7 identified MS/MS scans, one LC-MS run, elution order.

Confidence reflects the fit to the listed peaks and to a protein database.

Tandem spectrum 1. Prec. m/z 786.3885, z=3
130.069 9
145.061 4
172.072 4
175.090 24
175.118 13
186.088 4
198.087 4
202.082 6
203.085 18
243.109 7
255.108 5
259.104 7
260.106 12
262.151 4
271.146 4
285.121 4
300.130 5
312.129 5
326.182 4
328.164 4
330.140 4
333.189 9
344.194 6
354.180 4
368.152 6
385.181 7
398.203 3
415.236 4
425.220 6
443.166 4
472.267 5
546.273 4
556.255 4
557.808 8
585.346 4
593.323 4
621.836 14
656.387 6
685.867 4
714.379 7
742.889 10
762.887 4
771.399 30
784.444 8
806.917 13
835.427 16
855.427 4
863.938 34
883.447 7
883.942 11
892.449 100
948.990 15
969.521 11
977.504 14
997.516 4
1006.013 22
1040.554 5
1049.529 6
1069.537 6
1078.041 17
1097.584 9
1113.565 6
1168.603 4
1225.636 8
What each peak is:
m/z 145.061: int(GS)
m/z 172.072: int(GGG)
m/z 175.090: a2
m/z 175.118: y1
m/z 186.088: int(GQ)
m/z 202.082: int(GSG)
m/z 203.085: b2
m/z 243.109: int(GGQ)
m/z 259.104: int(GSGG)
m/z 260.106: b3
m/z 262.151: y2
m/z 300.130: int(GGGQ)
m/z 328.164: int(QGAA)
m/z 333.189: y3
m/z 472.267: y4-NH3
m/z 556.255: b7-H2O
m/z 557.808: y12^2
m/z 585.346: y5-NH3
m/z 593.323: y13^2
m/z 621.836: y14^2
m/z 656.387: y6-NH3
m/z 685.867: y15^2
m/z 714.379: y16^2
m/z 742.889: y17^2
m/z 762.887: y18-NH3^2
m/z 771.399: y18^2
m/z 784.444: y8-NH3
m/z 806.917: y19^2
m/z 835.427: y20^2
m/z 855.427: y21-NH3^2
m/z 863.938: y21^2
m/z 883.447: y22-H2O^2
m/z 883.942: y22-NH3^2
m/z 892.449: y22^2
m/z 948.990: y23^2
m/z 969.521: y10-NH3
m/z 977.504: y24^2
m/z 1006.013: y25^2
m/z 1040.554: y11-NH3
m/z 1049.529: y26^2
m/z 1078.041: y27^2
m/z 1097.584: y12-NH3
m/z 1113.565: y28^2
m/z 1225.636: y14-NH3
Candidate: MAGSGGLGGGAGGGQGAGAGQGAALRASR
Assignment confidence: 99%
Other possibilities: none found
Mods: none | Molecular formula: C92H157N37O34S | Calculated monoisotopic mass: 2356.1414 Da | Share of listed intensity explained: 85% | Stretches of unproven order: G18-R26

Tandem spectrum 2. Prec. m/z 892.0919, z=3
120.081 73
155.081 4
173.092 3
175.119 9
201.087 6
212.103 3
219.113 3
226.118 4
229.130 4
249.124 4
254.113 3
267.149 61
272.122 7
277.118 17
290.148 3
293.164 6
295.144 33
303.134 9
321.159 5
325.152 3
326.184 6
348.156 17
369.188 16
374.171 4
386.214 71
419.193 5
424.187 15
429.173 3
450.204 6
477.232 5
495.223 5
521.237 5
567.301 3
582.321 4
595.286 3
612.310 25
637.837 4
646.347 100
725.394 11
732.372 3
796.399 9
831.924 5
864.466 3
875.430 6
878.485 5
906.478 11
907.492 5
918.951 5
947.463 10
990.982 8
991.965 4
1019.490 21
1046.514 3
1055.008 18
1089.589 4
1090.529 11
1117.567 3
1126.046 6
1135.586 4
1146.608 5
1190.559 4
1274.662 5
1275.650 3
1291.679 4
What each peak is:
m/z 120.081: Imm-F
m/z 155.081: int(GP)
m/z 173.092: int(EA-CO)
m/z 175.119: y1
m/z 201.087: int(EA)
m/z 212.103: int(PGG)
m/z 226.118: int(PQ)
m/z 249.124: y5-H2O^2
m/z 254.113: int(EAA-H2O)
m/z 267.149: a2
m/z 272.122: int(EAA)
m/z 277.118: int(FE)
m/z 295.144: b2
m/z 348.156: int(FEA)
m/z 369.188: y4-NH3
m/z 386.214: y4
m/z 419.193: int(FEAA)
m/z 424.187: b3
m/z 495.223: b4
m/z 582.321: y11^2
m/z 595.286: y6-NH3
m/z 612.310: y6
m/z 637.837: y13-NH3^2
m/z 646.347: y13^2
m/z 725.394: y7
m/z 732.372: y15^2
m/z 796.399: y17^2
m/z 831.924: y18^2
m/z 864.466: y8-NH3
m/z 875.430: y19^2
m/z 918.951: y20^2
m/z 947.463: y21^2
m/z 990.982: y22^2
m/z 1019.490: y23^2
m/z 1055.008: y24^2
m/z 1089.589: y10-NH3
m/z 1090.529: y25^2
m/z 1126.046: y26^2
m/z 1146.608: y11-NH3
m/z 1190.559: y27^2
m/z 1274.662: y13-NH3
m/z 1291.679: y13
Candidate: FFEAAAGSGSSAGAGDGAGPQRLPEPGGR
Assignment confidence: 99%
Other possibilities: none found
Mods: none | Molecular formula: C113H172N36O40 | Calculated monoisotopic mass: 2673.2532 Da | Share of listed intensity explained: 86% | Stretches of unproven order: G13-A14, G15-D16, G17-A18, G19-R22, P24-E25, P26-G28

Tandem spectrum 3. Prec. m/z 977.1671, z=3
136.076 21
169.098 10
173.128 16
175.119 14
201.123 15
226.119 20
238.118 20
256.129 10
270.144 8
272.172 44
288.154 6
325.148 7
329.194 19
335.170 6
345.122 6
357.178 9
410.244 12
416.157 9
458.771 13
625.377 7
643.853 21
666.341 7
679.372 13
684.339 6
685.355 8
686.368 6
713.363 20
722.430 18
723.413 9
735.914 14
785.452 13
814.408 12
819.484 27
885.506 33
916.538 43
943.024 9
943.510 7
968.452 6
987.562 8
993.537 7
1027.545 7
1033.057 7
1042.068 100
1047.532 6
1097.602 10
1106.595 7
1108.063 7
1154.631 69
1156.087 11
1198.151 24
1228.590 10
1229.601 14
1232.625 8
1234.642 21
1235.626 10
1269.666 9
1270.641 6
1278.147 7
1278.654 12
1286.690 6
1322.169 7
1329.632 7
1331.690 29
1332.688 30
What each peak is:
m/z 169.098: int(AP)
m/z 173.128: a2
m/z 175.119: y1
m/z 201.123: b2
m/z 226.119: int(PQ)
m/z 270.144: b3-H2O
m/z 272.172: y2
m/z 288.154: b3
m/z 329.194: y3
m/z 345.122: int(C[+57.0215]SP)
m/z 357.178: b4-H2O
m/z 643.853: y13^2
m/z 679.372: y14^2
m/z 735.914: y15^2
m/z 785.452: y16^2
m/z 885.506: y18^2
m/z 943.024: y19^2
m/z 993.537: y20^2
m/z 1033.057: y21-H2O^2
m/z 1042.068: y21^2
m/z 1154.631: y23^2
m/z 1198.151: y24^2
m/z 1269.666: y13-NH3
m/z 1278.147: y25^2
m/z 1278.654: y25^2 isotope
m/z 1286.690: y13
Candidate: SLSSC[+57.0215]SPQPTDSLVLAPAAPARPAPEGPR
Assignment confidence: 99%
Other possibilities: none found
Mods: carbamidomethylation on C5 | Molecular formula: C125H205N37O42S | Calculated monoisotopic mass: 2928.4764 Da | Share of listed intensity explained: 52% | Stretches of unproven order: S1-L2, P7-Q8, S12-L13, P17-E26

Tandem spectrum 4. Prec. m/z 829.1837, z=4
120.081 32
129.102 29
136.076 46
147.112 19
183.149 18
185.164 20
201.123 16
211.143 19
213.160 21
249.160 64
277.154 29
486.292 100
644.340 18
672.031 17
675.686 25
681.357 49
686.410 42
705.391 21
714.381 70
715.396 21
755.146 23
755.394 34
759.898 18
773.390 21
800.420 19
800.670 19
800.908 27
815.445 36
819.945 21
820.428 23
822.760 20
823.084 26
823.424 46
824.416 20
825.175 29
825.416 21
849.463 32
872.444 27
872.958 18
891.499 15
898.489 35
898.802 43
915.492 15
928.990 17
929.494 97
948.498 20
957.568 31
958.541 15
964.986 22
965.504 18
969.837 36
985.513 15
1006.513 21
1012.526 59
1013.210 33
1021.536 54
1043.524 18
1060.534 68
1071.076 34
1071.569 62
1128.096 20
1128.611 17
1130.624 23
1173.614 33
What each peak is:
m/z 120.081: Imm-F
m/z 129.102: y1-H2O
m/z 136.076: Imm-Y
m/z 147.112: y1
m/z 183.149: a2
m/z 185.164: int(IV-CO)
m/z 201.123: int(SL)
m/z 211.143: b2
m/z 213.160: int(IV)
m/z 486.292: y4
m/z 681.357: b18^3
m/z 686.410: y6
m/z 714.381: b19^3
m/z 773.390: b13^2
m/z 815.445: y7
m/z 872.444: b15^2
m/z 928.990: b16^2
m/z 929.494: y8
m/z 948.498: b17-H2O^2
m/z 1012.526: b18-H2O^2
m/z 1021.536: b18^2
m/z 1043.524: y9-NH3
m/z 1060.534: y9
m/z 1071.076: b19^2
m/z 1071.569: b19^2 isotope
m/z 1173.614: y10
Candidate: IPSAETYFHEEKIVVLGQVLMNESLPIEK
Assignment confidence: 90%
Other possibilities: none found
Mods: none | Molecular formula: C151H241N35O46S | Calculated monoisotopic mass: 3312.7316 Da | Share of listed intensity explained: 52% | Stretches of unproven order: I1-P2, S3-I13, G17-Q18, S24-L25, P26-E28

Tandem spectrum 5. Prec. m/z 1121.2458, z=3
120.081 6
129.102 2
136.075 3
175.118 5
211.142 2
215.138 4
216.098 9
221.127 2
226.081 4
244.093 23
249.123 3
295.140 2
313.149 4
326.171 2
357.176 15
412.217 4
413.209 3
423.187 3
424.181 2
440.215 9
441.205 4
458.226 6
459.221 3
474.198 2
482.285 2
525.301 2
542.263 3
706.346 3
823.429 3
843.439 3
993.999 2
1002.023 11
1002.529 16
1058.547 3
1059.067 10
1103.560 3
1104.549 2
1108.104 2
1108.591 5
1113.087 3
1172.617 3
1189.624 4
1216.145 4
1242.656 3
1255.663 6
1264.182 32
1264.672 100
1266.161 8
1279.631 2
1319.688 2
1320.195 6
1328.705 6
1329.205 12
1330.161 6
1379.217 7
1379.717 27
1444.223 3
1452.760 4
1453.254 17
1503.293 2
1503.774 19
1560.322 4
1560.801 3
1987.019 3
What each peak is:
m/z 120.081: Imm-F
m/z 175.118: y1
m/z 216.098: a2
m/z 226.081: b2-H2O
m/z 244.093: b2
m/z 295.140: int(PSQ-H2O)
m/z 313.149: int(PSQ)
m/z 357.176: b3
m/z 412.217: int(PSQV)
m/z 440.215: b4-H2O
m/z 441.205: b4-NH3
m/z 458.226: b4
m/z 482.285: y4-NH3
m/z 525.301: int(PSQVL)
m/z 706.346: b6
m/z 823.429: y14^2
m/z 1002.023: y17^2
m/z 1002.529: y26^3
m/z 1108.104: y19^2
m/z 1242.656: y10
m/z 1255.663: y22-NH3^2
m/z 1264.182: y22^2
m/z 1319.688: y23-H2O^2
m/z 1320.195: y23-NH3^2
m/z 1328.705: y23^2
m/z 1329.205: y23^2 isotope
m/z 1379.217: y24^2
m/z 1444.223: y25-NH3^2
m/z 1452.760: y25^2
m/z 1503.293: y26^2
Candidate: NELTFTEPSQVLPFLTSSQQWQSLTPRAR
Assignment confidence: 90%
Other possibilities: none found
Mods: none | Molecular formula: C150H233N41O47 | Calculated monoisotopic mass: 3360.7103 Da | Share of listed intensity explained: 45% | Stretches of unproven order: N1-E2, P8-Q10, V11-L12, P13-L15, T16-Q19, Q20-A28

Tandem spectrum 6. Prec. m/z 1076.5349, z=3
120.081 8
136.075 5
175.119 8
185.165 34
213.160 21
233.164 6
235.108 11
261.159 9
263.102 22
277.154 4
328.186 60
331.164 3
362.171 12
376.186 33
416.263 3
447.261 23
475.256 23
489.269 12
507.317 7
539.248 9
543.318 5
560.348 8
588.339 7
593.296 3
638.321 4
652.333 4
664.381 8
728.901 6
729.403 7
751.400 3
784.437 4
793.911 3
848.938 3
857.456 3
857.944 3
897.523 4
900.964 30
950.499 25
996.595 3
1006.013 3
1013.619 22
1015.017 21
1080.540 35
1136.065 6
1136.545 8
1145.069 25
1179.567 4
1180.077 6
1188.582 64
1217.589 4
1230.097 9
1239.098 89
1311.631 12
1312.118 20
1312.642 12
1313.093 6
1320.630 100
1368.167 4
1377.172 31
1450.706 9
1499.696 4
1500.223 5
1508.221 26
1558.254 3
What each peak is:
m/z 120.081: Imm-F
m/z 136.075: Imm-Y
m/z 175.119: y1
m/z 185.165: a2
m/z 213.160: b2
m/z 233.164: int(FL-CO)
m/z 235.108: int(DF-CO)
m/z 261.159: int(FL)
m/z 263.102: int(DF)
m/z 277.154: int(LY)
m/z 328.186: b3
m/z 362.171: int(VDF)
m/z 376.186: int(DFL)
m/z 416.263: y3
m/z 447.261: a4
m/z 475.256: b4
m/z 507.317: y9^2
m/z 539.248: int(DFLY)
m/z 560.348: a5
m/z 588.339: b5
m/z 664.381: y12^2
m/z 728.901: y13^2
m/z 729.403: y13^2 isotope
m/z 751.400: b6
m/z 784.437: y7-NH3
m/z 848.938: y15-NH3^2
m/z 857.456: y15^2
m/z 897.523: y8-NH3
m/z 900.964: y16^2
m/z 950.499: y17^2
m/z 996.595: y9-NH3
m/z 1006.013: y18-H2O^2
m/z 1013.619: y9
m/z 1015.017: y18^2
m/z 1080.540: y19^2
m/z 1136.065: y20-H2O^2
m/z 1136.545: y20-NH3^2
m/z 1145.069: y20^2
m/z 1179.567: y21-H2O^2
m/z 1180.077: y21-NH3^2
m/z 1188.582: y21^2
m/z 1230.097: y22-H2O^2
m/z 1239.098: y22^2
m/z 1311.631: y23-H2O^2
m/z 1312.118: y23-NH3^2
m/z 1320.630: y23^2
m/z 1368.167: y24-H2O^2
m/z 1377.172: y24^2
m/z 1450.706: y25^2
m/z 1499.696: y26-NH3^2
m/z 1508.221: y26^2
Candidate: LVDFLYTSEMEVSQEEAQDVLSAARQLR
Assignment confidence: 99%
Other possibilities: none found
Mods: none | Molecular formula: C139H223N37O49S | Calculated monoisotopic mass: 3226.5816 Da | Share of listed intensity explained: 93% | Stretches of unproven order: L1-V2, Q14-E15, A17-D19, V20-R25, Q26-L27

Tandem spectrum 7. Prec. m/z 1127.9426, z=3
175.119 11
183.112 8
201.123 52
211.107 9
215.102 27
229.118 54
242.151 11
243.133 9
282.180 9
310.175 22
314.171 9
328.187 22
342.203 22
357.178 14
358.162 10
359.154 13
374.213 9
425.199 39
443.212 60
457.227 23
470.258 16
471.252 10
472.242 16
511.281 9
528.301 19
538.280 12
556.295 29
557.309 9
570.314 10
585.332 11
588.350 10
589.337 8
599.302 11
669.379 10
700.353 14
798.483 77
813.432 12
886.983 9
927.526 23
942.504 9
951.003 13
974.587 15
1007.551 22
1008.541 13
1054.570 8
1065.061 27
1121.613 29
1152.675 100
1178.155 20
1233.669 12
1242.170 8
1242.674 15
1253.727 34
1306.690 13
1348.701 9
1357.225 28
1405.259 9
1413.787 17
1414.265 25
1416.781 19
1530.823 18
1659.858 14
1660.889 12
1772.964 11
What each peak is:
m/z 175.119: y1
m/z 201.123: a2
m/z 211.107: b2-H2O
m/z 215.102: int(VD)
m/z 229.118: b2
m/z 242.151: int(QL)
m/z 243.133: int(LE)
m/z 310.175: b3-H2O
m/z 314.171: int(VVD)
m/z 328.187: b3
m/z 342.203: int(DIL)
m/z 357.178: int(DIQ)
m/z 359.154: int(TEQ)
m/z 374.213: y3
m/z 425.199: b4-H2O
m/z 443.212: b4
m/z 470.258: int(QLLD)
m/z 472.242: int(LTEQ)
m/z 528.301: a5
m/z 538.280: b5-H2O
m/z 556.295: b5
m/z 588.350: y5
m/z 669.379: b6
m/z 798.483: y7
m/z 886.983: y15^2
m/z 927.526: y8
m/z 942.504: y16-NH3^2
m/z 951.003: y16^2
m/z 1007.551: y17^2
m/z 1065.061: y18^2
m/z 1121.613: y19^2
m/z 1152.675: y10
m/z 1178.155: y20^2
m/z 1233.669: y21-NH3^2
m/z 1242.170: y21^2
m/z 1242.674: y21^2 isotope
m/z 1253.727: y11
m/z 1306.690: y22^2
m/z 1348.701: y23-NH3^2
m/z 1357.225: y23^2
m/z 1405.259: y24-NH3^2
m/z 1413.787: y24^2
m/z 1416.781: y12
m/z 1530.823: y13
m/z 1659.858: y14
m/z 1772.964: y15
Candidate: EVVDILTEQLLDIQLENYTPKEPLTLQAR
Assignment confidence: 99%
Other possibilities: none found
Mods: none | Molecular formula: C151H249N37O50 | Calculated monoisotopic mass: 3380.8079 Da | Share of listed intensity explained: 83% | Stretches of unproven order: E1-V2, P20-K21, P23-L24, T25-L26, Q27-A28

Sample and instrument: Sample details: run type: standard. Acquired with HCD fragmentation. The sample consists of synthetic peptides.